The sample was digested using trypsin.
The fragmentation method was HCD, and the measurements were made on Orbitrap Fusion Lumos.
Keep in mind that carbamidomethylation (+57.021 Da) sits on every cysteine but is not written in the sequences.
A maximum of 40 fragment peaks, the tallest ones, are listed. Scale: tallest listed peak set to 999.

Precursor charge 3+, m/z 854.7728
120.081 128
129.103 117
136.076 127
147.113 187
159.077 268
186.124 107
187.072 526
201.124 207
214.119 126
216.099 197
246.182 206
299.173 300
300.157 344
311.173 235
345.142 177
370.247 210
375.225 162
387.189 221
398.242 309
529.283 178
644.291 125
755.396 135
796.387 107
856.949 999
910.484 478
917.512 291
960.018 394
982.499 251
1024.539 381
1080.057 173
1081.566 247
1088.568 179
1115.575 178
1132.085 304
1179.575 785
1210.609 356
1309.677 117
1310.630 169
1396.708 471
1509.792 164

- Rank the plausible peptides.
  GELSQEVNPVISVEVENNHIEVK
Probability: 0.99
Next best: none

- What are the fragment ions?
  y1 = 147.113; y2 = 246.182; y3 = 375.225; y8 = 982.499; y9 = 1081.566; y10 = 1210.609; y11 = 1309.677; y12 = 1396.708; y13 = 1509.792; y13^2+ = 755.396; y16^2+ = 910.484; y17^2+ = 960.018; y18^2+ = 1024.539; y19^2+ = 1088.568; y20^2+ = 1132.085; b2 = 187.072; b3 = 300.157; b4 = 387.189; b6 = 644.291; y1-18 = 129.103; y19-17^2+ = 1080.057; a2 = 159.077; int VN-28 = 186.124; int LS = 201.124; int VN = 214.119; int SQ = 216.099; int VNP = 311.173; int SQE = 345.142

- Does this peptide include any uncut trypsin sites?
  None present.

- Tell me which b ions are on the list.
  b2, b3, b4 and b6.

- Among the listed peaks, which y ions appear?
  y1, y2, y3, y8, y9, y10, y11, y12, y13, y16, y17, y18, y19 and y20.